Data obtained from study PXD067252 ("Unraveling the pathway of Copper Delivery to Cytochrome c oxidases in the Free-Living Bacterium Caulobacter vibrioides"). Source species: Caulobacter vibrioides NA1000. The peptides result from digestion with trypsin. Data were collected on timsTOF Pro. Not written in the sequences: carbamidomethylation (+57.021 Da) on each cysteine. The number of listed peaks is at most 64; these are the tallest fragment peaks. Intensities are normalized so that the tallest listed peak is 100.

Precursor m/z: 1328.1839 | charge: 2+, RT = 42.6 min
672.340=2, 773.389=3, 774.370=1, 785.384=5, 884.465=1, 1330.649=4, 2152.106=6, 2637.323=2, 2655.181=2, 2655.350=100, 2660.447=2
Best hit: AFGDLPATPGVGLAQSAAFVGGPQAEAR
Estimated confidence: about even, 60%
Other possibilities: another sequence or form (about even, 40%)
Neutral mass: 2654.353 Da
Identified fragments: 884.47 y9, 672.34 b7, 773.39 b8 +T